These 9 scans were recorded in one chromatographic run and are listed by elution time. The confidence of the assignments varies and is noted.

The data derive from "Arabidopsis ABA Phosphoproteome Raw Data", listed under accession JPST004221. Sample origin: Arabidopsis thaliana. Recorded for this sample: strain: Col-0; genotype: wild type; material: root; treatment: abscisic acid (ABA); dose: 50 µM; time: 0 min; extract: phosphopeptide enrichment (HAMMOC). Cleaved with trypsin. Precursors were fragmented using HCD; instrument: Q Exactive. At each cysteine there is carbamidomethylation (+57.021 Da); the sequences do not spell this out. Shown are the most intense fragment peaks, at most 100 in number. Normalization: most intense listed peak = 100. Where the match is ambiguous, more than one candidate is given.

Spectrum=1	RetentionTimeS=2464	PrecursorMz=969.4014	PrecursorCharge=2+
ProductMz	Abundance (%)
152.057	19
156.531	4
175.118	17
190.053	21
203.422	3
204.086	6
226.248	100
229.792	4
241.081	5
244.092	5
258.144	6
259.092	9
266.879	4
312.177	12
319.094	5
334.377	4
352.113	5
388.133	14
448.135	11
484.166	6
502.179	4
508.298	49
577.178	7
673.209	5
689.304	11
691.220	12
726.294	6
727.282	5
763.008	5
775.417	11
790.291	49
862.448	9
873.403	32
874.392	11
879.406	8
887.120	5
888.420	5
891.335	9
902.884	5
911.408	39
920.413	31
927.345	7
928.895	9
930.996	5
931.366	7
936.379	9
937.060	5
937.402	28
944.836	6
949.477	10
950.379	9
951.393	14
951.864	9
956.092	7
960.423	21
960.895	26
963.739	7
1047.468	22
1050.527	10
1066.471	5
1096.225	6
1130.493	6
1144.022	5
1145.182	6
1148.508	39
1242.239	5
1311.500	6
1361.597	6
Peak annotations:
175.118,y1
312.177,y2
508.298,y4
689.304,y5
873.403,y7
960.423,y8
1047.468,y9
1148.508,y10
1361.597,y12
190.053,b1
319.094,b2
448.135,b3
577.178,b4
691.220,b5
790.291,b6
891.335,b7
775.417,y7-H3PO4
862.448,y8-H3PO4
949.477,y9-H3PO4
1050.527,y10-H3PO4
1130.493,y10-H2O
673.209,b5-H2O
726.294,b6-CH4SO
920.413,p-H3PO4^2+
937.402,p-CH4SO^2+
960.895,p-NH3^2+
241.081,int(EE-H2O)
244.092,int(EN)
259.092,int(EE)
388.133,int(EEE)
502.179,int(EEEN)
Candidates:
- (ac)-M(ox)EEENVTSSPST(ph)PVHR (good, 90%)
- (ac)-M(ox)EEENVTSSPS(ph)TPVHR (speculative, 5%)
The doubt is over which residue is modified.
Matched intensity: 58%
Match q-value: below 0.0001
Residues whose order the peaks leave open: P10-S11, P13-V14

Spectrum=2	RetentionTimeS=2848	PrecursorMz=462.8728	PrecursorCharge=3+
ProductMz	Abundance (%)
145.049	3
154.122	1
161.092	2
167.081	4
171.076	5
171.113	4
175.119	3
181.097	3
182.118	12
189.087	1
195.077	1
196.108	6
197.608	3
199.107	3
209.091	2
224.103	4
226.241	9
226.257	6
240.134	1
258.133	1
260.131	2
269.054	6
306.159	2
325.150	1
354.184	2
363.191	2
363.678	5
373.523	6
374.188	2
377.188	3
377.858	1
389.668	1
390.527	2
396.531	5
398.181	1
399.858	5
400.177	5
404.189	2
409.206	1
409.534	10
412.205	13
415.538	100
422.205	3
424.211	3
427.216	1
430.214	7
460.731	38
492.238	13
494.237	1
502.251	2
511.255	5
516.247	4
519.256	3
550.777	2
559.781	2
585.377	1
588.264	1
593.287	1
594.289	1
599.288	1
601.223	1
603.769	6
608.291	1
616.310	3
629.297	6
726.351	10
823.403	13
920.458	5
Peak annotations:
175.119,y1
306.159,y2
492.238,y3
629.297,y4
726.351,y5
363.678,y5^2+
823.403,y6
412.205,y6^2+
920.458,y7
460.731,y7^2+
511.255,y8^2+
559.781,y9^2+
373.523,y9^3+
269.054,b2
502.251,y8-H2O^2+
550.777,y9-H2O^2+
594.289,y10-H3PO4^2+
171.076,b2-H3PO4
430.214,p-H3PO4^3+
Candidates:
- TS(ph)PTPPPHWMR (good, 95%)
Matched intensity: 37%
Residues whose order the peaks leave open: T1-S2

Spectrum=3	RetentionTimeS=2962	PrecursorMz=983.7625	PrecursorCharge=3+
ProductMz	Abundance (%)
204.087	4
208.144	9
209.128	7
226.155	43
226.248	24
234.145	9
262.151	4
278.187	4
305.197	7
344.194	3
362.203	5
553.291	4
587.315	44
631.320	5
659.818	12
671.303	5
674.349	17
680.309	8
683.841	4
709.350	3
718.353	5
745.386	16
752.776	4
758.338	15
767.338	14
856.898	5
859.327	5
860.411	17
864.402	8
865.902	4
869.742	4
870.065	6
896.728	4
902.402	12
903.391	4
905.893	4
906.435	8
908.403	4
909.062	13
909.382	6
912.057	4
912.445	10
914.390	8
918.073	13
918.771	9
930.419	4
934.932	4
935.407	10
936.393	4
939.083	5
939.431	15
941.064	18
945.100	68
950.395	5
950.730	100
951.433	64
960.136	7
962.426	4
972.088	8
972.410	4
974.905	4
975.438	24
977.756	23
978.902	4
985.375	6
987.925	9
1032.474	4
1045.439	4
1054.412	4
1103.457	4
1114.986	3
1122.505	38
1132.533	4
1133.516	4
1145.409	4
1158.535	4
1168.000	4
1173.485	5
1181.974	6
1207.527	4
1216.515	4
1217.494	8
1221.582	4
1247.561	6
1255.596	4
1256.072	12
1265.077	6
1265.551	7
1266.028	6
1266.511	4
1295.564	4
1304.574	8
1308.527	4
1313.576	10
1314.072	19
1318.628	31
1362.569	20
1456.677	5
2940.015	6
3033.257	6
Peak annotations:
234.145,y2
362.203,y3
587.315,y5
674.349,y6
745.386,y7
860.411,y8
975.438,y9
1122.505,y10
1221.582,y11
1318.628,y12
659.818,y12^2+
1362.569,y25^2+
941.064,y26^3+
226.155,b2
914.390,b17^2+
987.925,b18^2+
1045.439,b19^2+
344.194,y3-H2O
1168.000,y22-H3PO4^2+
1216.515,y23-H3PO4^2+
1313.576,y25-H3PO4^2+
208.144,b2-H2O
209.128,b2-NH3
305.197,b3-H2O
553.291,b11-H3PO4^2+
680.309,b13-H2O^2+
683.841,b14-H3PO4^2+
767.338,b15-H3PO4^2+
977.756,p-H2O^3+
1314.072,y25-H3PO4^2+ 13C
Candidates:
- KPPPPPPHTSS(ph)SSSS(ph)PVFDDASPQQSK (speculative, 25%)
- KPPPPPPHTS(ph)SSSSS(ph)PVFDDASPQQSK (speculative, 15%)
- KPPPPPPHT(ph)SSSSSS(ph)PVFDDASPQQSK (speculative, 10%)
- KPPPPPPHTSS(ph)SS(ph)SSPVFDDASPQQSK (speculative, 10%)
- anything else (tentative, 40%)
The doubt is over which residue is modified.

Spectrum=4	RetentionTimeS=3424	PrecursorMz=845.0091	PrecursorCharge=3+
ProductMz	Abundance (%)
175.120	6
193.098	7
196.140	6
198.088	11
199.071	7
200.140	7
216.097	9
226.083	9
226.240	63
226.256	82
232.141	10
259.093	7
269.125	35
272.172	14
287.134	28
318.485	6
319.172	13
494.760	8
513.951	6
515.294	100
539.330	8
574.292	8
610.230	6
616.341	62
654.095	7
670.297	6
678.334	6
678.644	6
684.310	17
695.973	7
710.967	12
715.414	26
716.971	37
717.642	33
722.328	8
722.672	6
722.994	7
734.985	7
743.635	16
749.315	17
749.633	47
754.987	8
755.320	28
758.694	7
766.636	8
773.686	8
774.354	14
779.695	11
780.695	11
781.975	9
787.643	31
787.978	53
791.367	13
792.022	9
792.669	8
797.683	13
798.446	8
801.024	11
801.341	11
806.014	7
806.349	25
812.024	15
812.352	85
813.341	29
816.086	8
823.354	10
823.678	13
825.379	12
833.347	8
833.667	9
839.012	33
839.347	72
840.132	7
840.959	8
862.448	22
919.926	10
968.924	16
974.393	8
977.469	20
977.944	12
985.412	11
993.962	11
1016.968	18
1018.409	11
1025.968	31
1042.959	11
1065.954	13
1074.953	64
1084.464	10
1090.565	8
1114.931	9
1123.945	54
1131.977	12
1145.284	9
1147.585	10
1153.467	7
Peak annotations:
175.120,y1
232.141,y2
319.172,y3
515.294,y5
616.341,y6
715.414,y7
862.448,y8
977.469,y9
1090.565,y10
1147.585,y11
574.292,y11^2+
974.393,y18^2+
1123.945,y21^2+
749.633,y21^3+
787.643,y22^3+
287.134,b3
798.446,y8-CH4SO
968.924,y19-H3PO4^2+
1074.953,y21-H3PO4^2+
1114.931,y21-H2O^2+
1131.977,y22-H3PO4^2+
269.125,b3-H2O
812.352,p-H3PO4^3+
823.678,p-CH4SO^3+
839.012,p-H2O^3+
839.347,p-NH3^3+
198.088,int(GTG-H2O)
216.097,int(GTG)
787.978,y22^3+ 13C
Candidates:
- ATNPDSNGS(ph)S(ph)HGTGLDM(ox)VTPVSGR (tentative, 45%)
- ATNPDSNGSS(ph)HGT(ph)GLDM(ox)VTPVSGR (speculative, 20%)
- ATNPDSNGS(ph)SHGT(ph)GLDM(ox)VTPVSGR (speculative, 15%)
- ATNPDS(ph)NGSS(ph)HGTGLDM(ox)VTPVSGR (speculative, 10%)
The doubt is over which residue is modified.

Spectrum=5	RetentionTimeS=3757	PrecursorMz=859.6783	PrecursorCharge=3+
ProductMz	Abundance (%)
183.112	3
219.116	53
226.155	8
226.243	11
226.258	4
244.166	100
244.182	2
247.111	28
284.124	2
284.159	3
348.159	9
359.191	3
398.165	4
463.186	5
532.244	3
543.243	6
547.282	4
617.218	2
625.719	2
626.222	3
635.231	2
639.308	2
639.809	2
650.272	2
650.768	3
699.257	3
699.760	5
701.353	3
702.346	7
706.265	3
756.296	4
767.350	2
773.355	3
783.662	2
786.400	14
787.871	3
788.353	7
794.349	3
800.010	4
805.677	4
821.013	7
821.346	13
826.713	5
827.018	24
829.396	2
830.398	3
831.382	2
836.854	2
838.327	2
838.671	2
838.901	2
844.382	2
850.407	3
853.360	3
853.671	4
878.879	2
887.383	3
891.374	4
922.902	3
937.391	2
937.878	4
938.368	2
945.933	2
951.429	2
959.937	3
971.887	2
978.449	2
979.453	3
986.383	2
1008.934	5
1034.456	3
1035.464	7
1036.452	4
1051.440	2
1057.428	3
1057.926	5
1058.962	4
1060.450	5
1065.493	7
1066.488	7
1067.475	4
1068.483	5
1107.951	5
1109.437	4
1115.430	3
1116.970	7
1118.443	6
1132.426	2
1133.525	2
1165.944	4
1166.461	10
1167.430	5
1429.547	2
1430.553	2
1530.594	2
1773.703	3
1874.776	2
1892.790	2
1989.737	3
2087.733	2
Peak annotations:
244.166,y2
359.191,y3
786.400,y8
547.282,y11^2+
971.887,y18^2+
1057.926,y20^2+
1115.430,y21^2+
1165.944,y22^2+
247.111,b2
348.159,b3
463.186,b4
635.231,b6
706.265,b7
1167.430,b22^2+
226.155,y2-H2O
639.308,y13-H3PO4^2+
836.854,y16-H3PO4^2+
887.383,y17-H3PO4^2+
922.902,y18-H3PO4^2+
1008.934,y20-H3PO4^2+
1116.970,y22-H3PO4^2+
183.112,b2-CH4SO
284.159,b3-CH4SO
617.218,b6-H2O
1118.443,b22-H3PO4^2+
219.116,a2
827.018,p-H3PO4^3+
853.671,p-H2O^3+
543.243,int(PSSGVD)
639.809,y13-H3PO4^2+ 13C
Candidates:
- M(ox)VTDGDATS(ph)EVS(ph)DGLHPSSGVDPK (fair, 75%)
- M(ox)VTDGDAT(ph)SEVS(ph)DGLHPSSGVDPK (speculative, 15%)
The doubt is over which residue is modified.

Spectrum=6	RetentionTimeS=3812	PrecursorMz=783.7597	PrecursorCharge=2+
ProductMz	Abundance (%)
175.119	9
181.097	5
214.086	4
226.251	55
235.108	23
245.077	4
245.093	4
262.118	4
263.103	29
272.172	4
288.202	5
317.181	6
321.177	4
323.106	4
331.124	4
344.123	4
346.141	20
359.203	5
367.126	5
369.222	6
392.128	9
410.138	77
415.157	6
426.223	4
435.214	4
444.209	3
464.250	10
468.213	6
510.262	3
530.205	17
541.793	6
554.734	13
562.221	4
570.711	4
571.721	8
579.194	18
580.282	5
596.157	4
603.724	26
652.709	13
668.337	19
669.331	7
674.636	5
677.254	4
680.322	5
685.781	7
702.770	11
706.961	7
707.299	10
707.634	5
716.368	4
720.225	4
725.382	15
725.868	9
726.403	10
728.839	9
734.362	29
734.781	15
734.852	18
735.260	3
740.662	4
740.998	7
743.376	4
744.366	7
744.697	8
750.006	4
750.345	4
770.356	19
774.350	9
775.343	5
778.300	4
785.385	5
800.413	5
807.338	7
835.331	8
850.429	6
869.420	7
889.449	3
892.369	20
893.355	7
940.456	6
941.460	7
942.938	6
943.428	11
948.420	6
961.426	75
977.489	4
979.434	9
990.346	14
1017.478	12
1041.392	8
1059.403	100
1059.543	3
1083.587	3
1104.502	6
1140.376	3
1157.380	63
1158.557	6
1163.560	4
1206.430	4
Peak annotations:
415.157,y3
677.254,y5
778.300,y6
1157.380,y9
579.194,y9^2+
652.709,y10^2+
263.103,b2
410.138,b3
317.181,y3-H3PO4
464.250,y4-H3PO4
680.322,y6-H3PO4
1059.403,y9-H3PO4
530.205,y9-H3PO4^2+
1206.430,y10-H3PO4
603.724,y10-H3PO4^2+
245.093,b2-H2O
346.141,b3-CH4SO
392.128,b3-H2O
235.108,a2
596.157,int(PS(ph)DTD)
Candidates:
- DFM(ox)PS(ph)DTDFST(ph)K (fair, 65%)
- DFM(ox)PS(ph)DTDFS(ph)TK (speculative, 35%)
The doubt is over which residue is modified.

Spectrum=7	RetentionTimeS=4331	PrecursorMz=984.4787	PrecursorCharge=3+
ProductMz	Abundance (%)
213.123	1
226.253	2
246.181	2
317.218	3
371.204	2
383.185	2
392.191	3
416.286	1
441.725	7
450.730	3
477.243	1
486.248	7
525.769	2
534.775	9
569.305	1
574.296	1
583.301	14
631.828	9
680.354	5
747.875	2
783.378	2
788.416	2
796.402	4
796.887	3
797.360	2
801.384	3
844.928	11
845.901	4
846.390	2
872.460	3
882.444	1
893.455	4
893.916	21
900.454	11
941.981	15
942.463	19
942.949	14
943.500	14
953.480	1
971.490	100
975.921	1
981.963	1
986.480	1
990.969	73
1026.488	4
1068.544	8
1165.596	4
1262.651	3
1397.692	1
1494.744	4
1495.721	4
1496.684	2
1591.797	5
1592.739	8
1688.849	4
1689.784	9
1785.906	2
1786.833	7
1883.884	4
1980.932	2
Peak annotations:
246.181,y2
317.218,y3
416.286,y4
788.416,y8
1689.784,y16
1786.833,y17
893.916,y17^2+
1883.884,y18
1980.932,y19
990.969,y19^2+
1026.488,y20^2+
371.204,b3
801.384,b9
900.454,b10
450.730,b10^2+
971.490,b11
486.248,b11^2+
1068.544,b12
534.775,b12^2+
1165.596,b13
583.301,b13^2+
1262.651,b14
631.828,b14^2+
680.354,b15^2+
986.480,y10-H3PO4
1397.692,y14-H3PO4
1494.744,y15-H3PO4
747.875,y15-H3PO4^2+
1591.797,y16-H3PO4
796.402,y16-H3PO4^2+
1688.849,y17-H3PO4
844.928,y17-H3PO4^2+
1785.906,y18-H3PO4
893.455,y18-H3PO4^2+
941.981,y19-H3PO4^2+
981.963,y19-H2O^2+
783.378,b9-H2O
392.191,b9-H2O^2+
882.444,b10-H2O
441.725,b10-H2O^2+
953.480,b11-H2O
477.243,b11-H2O^2+
525.769,b12-H2O^2+
574.296,b13-H2O^2+
872.460,a10
943.500,a11
Candidates:
- RVDAGGASSVAPPPPPPTNVES(ph)GGEEVAVK (fair, 75%)
- RVDAGGASSVAPPPPPPT(ph)NVESGGEEVAVK (speculative, 15%)
The doubt is over which residue is modified.

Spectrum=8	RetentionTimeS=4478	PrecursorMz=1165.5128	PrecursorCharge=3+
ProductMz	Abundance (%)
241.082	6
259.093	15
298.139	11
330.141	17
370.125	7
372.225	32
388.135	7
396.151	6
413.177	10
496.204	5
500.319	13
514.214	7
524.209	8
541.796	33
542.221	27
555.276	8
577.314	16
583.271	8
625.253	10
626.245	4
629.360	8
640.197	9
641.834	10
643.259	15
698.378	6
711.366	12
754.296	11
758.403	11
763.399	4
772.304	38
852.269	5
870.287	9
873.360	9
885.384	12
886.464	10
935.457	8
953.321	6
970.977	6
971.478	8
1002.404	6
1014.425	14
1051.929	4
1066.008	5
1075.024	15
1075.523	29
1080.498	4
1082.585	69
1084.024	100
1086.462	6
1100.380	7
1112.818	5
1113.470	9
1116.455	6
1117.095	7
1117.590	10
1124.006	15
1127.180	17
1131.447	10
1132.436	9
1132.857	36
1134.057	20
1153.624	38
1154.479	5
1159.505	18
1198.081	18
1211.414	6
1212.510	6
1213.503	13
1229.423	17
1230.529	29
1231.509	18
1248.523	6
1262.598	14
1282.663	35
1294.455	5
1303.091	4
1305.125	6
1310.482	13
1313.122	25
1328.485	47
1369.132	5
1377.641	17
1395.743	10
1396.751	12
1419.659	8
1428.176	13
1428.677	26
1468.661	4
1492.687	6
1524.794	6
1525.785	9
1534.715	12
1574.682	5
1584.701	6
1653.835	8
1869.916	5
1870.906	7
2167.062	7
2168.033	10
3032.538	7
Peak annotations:
372.225,y3
500.319,y4
629.360,y5
758.403,y6
886.464,y7
1082.585,y9
541.796,y9^2+
1153.624,y10
577.314,y10^2+
1282.663,y11
641.834,y11^2+
1395.743,y12
698.378,y12^2+
1524.794,y13
1653.835,y14
1869.916,y16
935.457,y16^2+
970.977,y17^2+
1084.024,y19^2+
1198.081,y21^2+
1262.598,y22^2+
1313.122,y23^2+
1377.641,y24^2+
1428.176,y25^2+
1492.687,y26^2+
1112.818,y29^3+
330.141,b4
640.197,b6
870.287,b8
1100.380,b10
1229.423,b11
1328.485,b12
1075.024,y19-H2O^2+
1369.132,y24-NH3^2+
1419.659,y25-NH3^2+
1574.682,y27-NH3^2+
413.177,b5-H3PO4
542.221,b6-H3PO4
772.304,b8-H3PO4
852.269,b8-H2O
873.360,b9-H3PO4
953.321,b9-H2O
1002.404,b10-H3PO4
1131.447,b11-H3PO4
1211.414,b11-H2O
1310.482,b12-H2O
1132.857,p-H3PO4^3+
1159.505,p-H2O^3+
241.082,int(EE-H2O)
259.093,int(EE)
298.139,int(PEA)
370.125,int(EEE-H2O)
388.135,int(EEE)
514.214,int(PEASE)
583.271,int(PVQEE)
643.259,int(PEASEE)
711.366,int(PVQEEK)
971.478,y17^2+ 13C
1075.523,y19-H2O^2+ 13C
1396.751,y12 13C
1428.677,y25^2+ 13C
1525.785,y13 13C
1870.906,y16 13C
Candidates:
- TGGNT(ph)ETETEEVPEASEEEIEAPVQEEKPQK (tentative, 60%)
- T(ph)GGNTETETEEVPEASEEEIEAPVQEEKPQK (speculative, 35%)
The doubt is over which residue is modified.

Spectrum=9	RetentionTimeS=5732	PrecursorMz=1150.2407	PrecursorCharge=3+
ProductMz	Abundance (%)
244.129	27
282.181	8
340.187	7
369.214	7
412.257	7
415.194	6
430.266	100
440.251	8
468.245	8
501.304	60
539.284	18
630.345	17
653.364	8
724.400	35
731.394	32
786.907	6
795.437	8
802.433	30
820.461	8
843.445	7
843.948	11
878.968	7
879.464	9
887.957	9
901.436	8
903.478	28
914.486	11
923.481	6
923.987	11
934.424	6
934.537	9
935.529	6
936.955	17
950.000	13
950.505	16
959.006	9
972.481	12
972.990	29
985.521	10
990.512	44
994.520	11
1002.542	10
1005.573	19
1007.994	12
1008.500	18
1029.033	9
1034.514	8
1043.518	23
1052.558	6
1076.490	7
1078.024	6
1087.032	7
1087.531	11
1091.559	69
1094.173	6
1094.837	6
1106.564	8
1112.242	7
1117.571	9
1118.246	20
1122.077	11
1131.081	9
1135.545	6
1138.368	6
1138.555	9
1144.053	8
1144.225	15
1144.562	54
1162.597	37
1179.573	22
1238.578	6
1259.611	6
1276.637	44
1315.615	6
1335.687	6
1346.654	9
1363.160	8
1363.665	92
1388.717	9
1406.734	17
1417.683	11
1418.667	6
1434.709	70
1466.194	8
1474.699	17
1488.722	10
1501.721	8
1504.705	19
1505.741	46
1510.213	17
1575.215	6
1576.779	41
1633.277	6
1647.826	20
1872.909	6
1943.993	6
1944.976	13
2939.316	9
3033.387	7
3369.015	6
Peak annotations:
430.266,y4
501.304,y5
630.345,y6
731.394,y7
802.433,y8
903.478,y9
990.512,y10
1091.559,y11
1162.597,y12
1276.637,y13
1363.665,y14
1434.709,y15
1505.741,y16
1576.779,y17
1647.826,y18
1944.976,y21
972.990,y21^2+
1363.160,y29^2+
653.364,b6
724.400,b7
934.537,b9
1005.573,b10
1259.611,b12
1504.705,b15
901.436,b18^2+
1872.909,b19
936.955,b19^2+
972.481,b20^2+
1007.994,b21^2+
1043.518,b22^2+
1087.032,b23^2+
1144.053,b24^2+
1179.573,b25^2+
1474.699,b31^2+
1510.213,b32^2+
412.257,y4-H2O
1417.683,y15-NH3
1488.722,y16-NH3
1335.687,b14-H3PO4
1406.734,b15-H3PO4
923.481,b20-H3PO4^2+
959.006,b21-H3PO4^2+
994.520,b22-H3PO4^2+
1034.514,b22-H2O^2+
1078.024,b23-H2O^2+
1135.545,b24-NH3^2+
1315.615,b28-NH3^2+
1466.194,b31-NH3^2+
1117.571,p-H3PO4^3+
1144.225,p-H2O^3+
1144.562,p-NH3^3+
282.181,int(APL)
340.187,int(PLE)
369.214,int(APSL)
440.251,int(PSLAA)
468.245,int(PLEQ)
539.284,int(PLEQA)
923.987,b20-H3PO4^2+ 13C
1008.500,b21^2+ 13C
1087.531,b23^2+ 13C
Candidates:
- GKPLEQAPLAS(ph)SSSAPSLAAAASNATSTATEAPSVK (speculative, 25%)
- GKPLEQAPLASSS(ph)SAPSLAAAASNATSTATEAPSVK (speculative, 25%)
- GKPLEQAPLASSSS(ph)APSLAAAASNATSTATEAPSVK (speculative, 25%)
- GKPLEQAPLASS(ph)SSAPSLAAAASNATSTATEAPSVK (speculative, 10%)
The doubt is over which residue is modified.